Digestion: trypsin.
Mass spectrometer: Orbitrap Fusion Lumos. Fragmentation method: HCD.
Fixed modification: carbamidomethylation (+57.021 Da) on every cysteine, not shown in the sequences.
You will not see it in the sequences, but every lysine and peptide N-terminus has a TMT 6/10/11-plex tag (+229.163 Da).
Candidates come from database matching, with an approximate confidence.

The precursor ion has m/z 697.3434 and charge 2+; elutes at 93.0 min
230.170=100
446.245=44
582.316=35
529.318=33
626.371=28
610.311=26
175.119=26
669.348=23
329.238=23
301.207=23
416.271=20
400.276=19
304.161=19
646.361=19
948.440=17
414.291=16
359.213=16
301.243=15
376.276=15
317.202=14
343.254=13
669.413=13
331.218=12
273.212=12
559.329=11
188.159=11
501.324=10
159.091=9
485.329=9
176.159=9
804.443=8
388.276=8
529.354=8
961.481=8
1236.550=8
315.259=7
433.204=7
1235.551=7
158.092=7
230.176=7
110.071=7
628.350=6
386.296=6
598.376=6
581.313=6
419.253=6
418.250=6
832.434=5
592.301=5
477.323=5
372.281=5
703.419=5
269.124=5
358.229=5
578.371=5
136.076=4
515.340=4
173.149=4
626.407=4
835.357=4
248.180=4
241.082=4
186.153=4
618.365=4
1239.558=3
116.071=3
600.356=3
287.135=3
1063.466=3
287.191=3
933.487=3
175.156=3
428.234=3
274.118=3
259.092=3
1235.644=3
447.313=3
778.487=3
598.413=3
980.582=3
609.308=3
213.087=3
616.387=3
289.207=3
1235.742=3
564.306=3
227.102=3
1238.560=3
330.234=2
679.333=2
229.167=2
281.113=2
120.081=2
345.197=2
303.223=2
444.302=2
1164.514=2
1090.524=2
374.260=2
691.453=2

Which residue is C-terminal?
The residue is arginine (R).

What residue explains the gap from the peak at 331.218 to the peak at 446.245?
Observed difference: 115.027. Matching residue: aspartate (D). Residue mass: 115.027.

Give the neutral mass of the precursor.
(m/z − 1.00728) × 2 = 1392.672 Da.

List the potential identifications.
TDLSWEEER (confident)

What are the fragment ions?
175.119 (y1 +R), 304.161 (y2 +E), 433.204 (y3 +E), 835.357 (y6 +SWE), 948.440 (y7 +L), 1063.466 (y8 +D), 331.218 (b1 +T), 446.245 (b2 +D), 559.329 (b3 +L), 646.361 (b4 +S), 832.434 (b5 +W), 961.481 (b6 +E), 1090.524 (b7 +E), 158.092 (y1-NH3), 287.135 (y2-NH3), 428.234 (b2-H2O), 628.350 (b4-H2O), 303.223 (a1), 418.250 (a2), 618.365 (a4), 804.443 (a5), 933.487 (a6), 159.091 (Imm-W), 230.170 (cleaved tag)
Probable co-eluting peptide: AITTSLTTK, 2+, precursor 697.44. Ions: 376.276 (y1), 414.291 (b2), 477.323 (y2), 515.340 (b3), 578.371 (y3), 616.387 (b4), 691.453 (y4), 703.419 (b5), 778.487 (y5), 980.582 (y7)